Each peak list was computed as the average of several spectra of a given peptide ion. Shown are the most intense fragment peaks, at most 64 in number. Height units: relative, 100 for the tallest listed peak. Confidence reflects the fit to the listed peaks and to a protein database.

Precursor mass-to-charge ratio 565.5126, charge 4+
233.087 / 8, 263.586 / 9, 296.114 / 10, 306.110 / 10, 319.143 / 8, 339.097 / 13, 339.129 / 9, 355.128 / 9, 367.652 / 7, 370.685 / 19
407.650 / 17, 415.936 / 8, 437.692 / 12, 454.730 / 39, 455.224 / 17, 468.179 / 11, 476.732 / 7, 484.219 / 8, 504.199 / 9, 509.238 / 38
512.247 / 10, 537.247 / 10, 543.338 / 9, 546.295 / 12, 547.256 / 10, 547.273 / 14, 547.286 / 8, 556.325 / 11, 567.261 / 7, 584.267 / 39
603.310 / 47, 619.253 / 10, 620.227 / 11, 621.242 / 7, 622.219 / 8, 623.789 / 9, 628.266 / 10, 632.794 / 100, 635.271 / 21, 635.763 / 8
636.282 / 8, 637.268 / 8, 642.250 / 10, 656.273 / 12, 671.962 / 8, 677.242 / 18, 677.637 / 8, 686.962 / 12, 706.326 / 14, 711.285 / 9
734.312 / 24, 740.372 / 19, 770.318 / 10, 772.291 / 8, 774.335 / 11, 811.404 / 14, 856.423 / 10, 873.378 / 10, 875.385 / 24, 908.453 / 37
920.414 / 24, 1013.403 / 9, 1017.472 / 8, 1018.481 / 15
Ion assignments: 546.30 = y5+ | 603.31 = y6+ | 740.37 = y7+ | 370.69 = y7++ | 811.40 = y8+ | 908.45 = y9+ | 454.73 = y9++ | 512.25 = y10++ | 584.27 = y12++ | 632.79 = y13++ | 706.33 = y14++ | 711.29 = b6+ | 623.79 = y13-H2O++ | 734.31 = int PQNEQH
First choice: NPQNEQHFPGSDPAHGSANVR (99%)
Mods: none
Monoisotopic mass: 2258.0213 Da
Share of listed intensity explained: 41%
Bond coverage: 10 of 20
Stretches of unproven order: N1-Q6, G10-S11, S17-R21

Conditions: Source organism: Zea mays. Acquired with CID fragmentation.